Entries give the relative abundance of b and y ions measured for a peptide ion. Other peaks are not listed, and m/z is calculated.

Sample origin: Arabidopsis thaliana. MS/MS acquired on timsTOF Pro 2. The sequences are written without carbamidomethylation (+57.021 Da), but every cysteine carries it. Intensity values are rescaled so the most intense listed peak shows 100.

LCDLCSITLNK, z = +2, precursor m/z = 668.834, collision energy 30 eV
389.149 100 b(3)
662.264 54 b(5)
675.404 46 y(6)
749.296 60 b(6)
835.434 99 y(7)
948.518 17 y(8)
1063.545 17 y(9)
1190.554 69 b(10)

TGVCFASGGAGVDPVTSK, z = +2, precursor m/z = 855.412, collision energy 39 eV
335.193 50 y(3)
418.175 79 b(4)
434.261 48 y(4)
531.314 65 y(5)
565.244 100 b(5)
636.281 70 b(6)
646.341 52 y(6)
780.334 73 b(8)
802.430 70 y(8)
837.356 46 b(9)
873.468 43 y(9)
908.393 34 b(10)
930.489 70 y(10)
965.415 21 b(11)
987.511 56 y(11)
1064.483 43 b(12)
1074.543 77 y(12)
1145.580 6 y(13)
1179.510 46 b(13)
1292.648 55 y(14)
1476.679 58 b(16)

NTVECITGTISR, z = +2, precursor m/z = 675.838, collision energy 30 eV
262.151 71 y(2)
315.166 9 b(3)
444.209 53 b(4)
476.283 41 y(4)
533.304 66 y(5)
604.240 73 b(5)
634.352 100 y(6)
717.324 58 b(6)
747.436 74 y(7)
875.393 36 b(8)
907.467 93 y(8)
1036.509 80 y(9)
1135.578 37 y(10)